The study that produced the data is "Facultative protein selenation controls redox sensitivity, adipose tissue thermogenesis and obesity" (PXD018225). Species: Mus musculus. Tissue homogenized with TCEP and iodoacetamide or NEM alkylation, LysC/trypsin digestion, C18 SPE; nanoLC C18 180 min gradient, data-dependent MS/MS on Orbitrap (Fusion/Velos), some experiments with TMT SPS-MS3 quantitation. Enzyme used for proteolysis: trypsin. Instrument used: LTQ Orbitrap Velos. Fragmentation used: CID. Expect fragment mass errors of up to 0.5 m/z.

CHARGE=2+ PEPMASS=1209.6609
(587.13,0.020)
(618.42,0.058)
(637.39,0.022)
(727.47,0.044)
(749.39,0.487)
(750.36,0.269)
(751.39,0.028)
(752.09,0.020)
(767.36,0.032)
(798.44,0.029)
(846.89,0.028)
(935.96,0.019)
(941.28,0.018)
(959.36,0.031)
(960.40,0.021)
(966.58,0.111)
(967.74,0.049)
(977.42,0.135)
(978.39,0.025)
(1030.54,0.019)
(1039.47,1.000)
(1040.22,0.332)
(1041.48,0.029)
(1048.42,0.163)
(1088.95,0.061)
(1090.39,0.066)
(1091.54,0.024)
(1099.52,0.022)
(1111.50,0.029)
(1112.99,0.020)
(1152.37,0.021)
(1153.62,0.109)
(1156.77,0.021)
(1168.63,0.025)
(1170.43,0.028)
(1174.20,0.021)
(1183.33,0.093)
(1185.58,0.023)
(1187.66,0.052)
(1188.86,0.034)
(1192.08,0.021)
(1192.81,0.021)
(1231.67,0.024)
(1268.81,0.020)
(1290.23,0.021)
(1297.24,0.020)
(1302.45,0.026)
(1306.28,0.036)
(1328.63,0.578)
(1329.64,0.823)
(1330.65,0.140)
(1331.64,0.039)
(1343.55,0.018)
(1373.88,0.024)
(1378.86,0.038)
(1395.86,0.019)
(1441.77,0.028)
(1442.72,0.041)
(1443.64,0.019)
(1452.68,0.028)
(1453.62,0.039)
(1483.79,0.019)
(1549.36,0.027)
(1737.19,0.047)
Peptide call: (ac)-AEVPPGPSSLLPPPAPAAPAAAELR (90%)
PTMs: acetylation on the N-terminus
Molecular formula: C110H176N28O33
Calculated monoisotopic mass: 2417.2955 Da
Intensity explained: 49%
Backbone bonds with an ion: 8 of 24
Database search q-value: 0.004
Protein's organism: Mus musculus
Observed mass: 2417.307 Da
Residues whose order the peaks leave open: E2-V3, P4-L10, P13-A15, P16-A17, P19-R25
Identified fragments: {"727.47": "y7", "749.39": "a8", "798.44": "y8", "959.36": "b10-H2O", "960.40": "b10-H2O M+1", "966.58": "y10", "967.74": "y10 M+1", "977.42": "b10", "978.39": "b10 M+1", "1039.47": "y22++", "1090.39": "b11", "1091.54": "b11 M+1", "1153.62": "y24++", "1187.66": "b12", "1231.67": "y13", "1328.63": "y14", "1441.77": "y15", "1452.68": "b15"}